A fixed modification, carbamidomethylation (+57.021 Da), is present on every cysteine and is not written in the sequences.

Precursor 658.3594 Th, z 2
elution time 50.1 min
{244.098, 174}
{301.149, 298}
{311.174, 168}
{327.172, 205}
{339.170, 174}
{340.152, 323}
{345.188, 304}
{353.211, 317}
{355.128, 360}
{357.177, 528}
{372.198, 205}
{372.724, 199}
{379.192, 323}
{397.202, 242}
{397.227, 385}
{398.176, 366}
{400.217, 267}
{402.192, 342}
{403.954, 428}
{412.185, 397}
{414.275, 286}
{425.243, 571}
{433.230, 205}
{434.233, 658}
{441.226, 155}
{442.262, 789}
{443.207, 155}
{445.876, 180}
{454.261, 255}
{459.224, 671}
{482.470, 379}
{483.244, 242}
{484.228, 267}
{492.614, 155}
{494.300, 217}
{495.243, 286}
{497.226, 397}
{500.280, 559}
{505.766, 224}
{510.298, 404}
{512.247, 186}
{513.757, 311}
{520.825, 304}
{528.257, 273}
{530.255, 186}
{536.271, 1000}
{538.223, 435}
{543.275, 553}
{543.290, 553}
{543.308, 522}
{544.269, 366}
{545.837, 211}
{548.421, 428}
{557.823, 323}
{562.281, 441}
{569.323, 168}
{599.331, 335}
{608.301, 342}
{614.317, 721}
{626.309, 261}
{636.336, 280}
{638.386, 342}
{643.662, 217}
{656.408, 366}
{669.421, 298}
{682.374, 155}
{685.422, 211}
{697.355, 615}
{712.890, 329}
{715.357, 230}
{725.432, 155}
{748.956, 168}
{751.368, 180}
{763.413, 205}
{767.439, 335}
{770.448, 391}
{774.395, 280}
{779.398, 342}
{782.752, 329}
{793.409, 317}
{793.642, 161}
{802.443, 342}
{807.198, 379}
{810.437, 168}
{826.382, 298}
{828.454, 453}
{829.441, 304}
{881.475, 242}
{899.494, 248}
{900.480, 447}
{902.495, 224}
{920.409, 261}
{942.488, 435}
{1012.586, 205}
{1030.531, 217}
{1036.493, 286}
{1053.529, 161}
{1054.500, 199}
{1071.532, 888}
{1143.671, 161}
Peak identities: 902.495 -> y8; 1143.671 -> y10; 301.149 -> b2; 543.275 -> b4; 614.317 -> b5; 715.357 -> b6; 828.454 -> b7; 942.488 -> b8; 1071.532 -> b9; 536.271 -> b9++; 397.202 -> b3-NH3; 697.355 -> b6-H2O; 810.437 -> b7-H2O; 1053.529 -> b9-H2O; 1054.500 -> b9-NH3
Candidates:
1. [Carbamyl]-EKLEATINELI	likely, 80%
2. another sequence or form	unlikely, 20%
Neutral mass: 1314.704 Da

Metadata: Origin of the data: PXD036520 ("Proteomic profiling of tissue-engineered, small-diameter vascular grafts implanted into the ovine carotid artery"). The sample was prepared from Ovis aries. Proteolytic enzyme: trypsin. The instrument used was timsTOF Pro.